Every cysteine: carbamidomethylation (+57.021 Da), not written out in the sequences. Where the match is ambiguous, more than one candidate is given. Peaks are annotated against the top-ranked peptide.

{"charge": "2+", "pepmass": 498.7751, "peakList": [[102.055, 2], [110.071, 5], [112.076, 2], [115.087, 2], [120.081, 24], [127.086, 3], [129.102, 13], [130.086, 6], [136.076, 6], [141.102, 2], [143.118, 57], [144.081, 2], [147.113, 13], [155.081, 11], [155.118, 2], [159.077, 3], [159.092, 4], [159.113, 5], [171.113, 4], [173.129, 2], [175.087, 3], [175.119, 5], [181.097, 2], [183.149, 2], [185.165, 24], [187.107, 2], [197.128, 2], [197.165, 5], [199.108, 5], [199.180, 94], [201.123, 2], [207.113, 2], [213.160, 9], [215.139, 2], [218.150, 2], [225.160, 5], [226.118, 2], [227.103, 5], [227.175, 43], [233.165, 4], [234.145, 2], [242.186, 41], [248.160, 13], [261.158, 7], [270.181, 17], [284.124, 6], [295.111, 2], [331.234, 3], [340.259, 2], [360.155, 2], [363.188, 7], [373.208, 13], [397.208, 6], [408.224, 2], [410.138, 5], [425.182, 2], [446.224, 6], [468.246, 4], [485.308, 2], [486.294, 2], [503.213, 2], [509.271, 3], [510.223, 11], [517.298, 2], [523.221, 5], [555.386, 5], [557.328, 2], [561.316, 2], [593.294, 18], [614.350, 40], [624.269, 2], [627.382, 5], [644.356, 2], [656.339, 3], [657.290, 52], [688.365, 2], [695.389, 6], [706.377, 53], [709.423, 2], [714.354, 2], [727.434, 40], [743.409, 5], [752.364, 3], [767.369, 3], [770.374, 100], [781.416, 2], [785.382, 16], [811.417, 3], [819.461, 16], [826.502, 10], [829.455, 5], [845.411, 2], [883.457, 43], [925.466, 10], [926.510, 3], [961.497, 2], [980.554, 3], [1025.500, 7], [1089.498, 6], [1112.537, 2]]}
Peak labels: 147.11 [y1 +K], 248.16 [y2 +T], 363.19 [y3 +D], 510.22 [y4 +M[+15.9949]], 657.29 [y5 +F], 770.37 [y6 +I], 883.46 [y7 +L], 227.18 [b2 +IL], 340.26 [b3 +I], 129.10 [y1-H2O], 130.09 [y1-NH3], 446.22 [y4-CH4SO], 593.29 [y5-CH4SO], 706.38 [y6-CH4SO], 752.36 [y6-H2O], 819.46 [y7-CH4SO], 199.18 [a2], 410.14 [FM[+15.9949]D internal], 523.22 [IFM[+15.9949]D internal], 120.08 [imm. F]
Proposed peptide: ILIFM[+15.9949]DTK, probability 0.99
Elemental formula: C46H77N9O13S | Theoretical neutral mass: 995.5362 Da | Error: -0.5 ppm | Bonds covered: 7 of 7

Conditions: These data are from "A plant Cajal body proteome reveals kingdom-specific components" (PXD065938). Organism of origin: Nicotiana benthamiana. Protein digestion was performed with trypsin. Processing: isotope clusters collapsed and converted to charge 1; other peaks left as measured.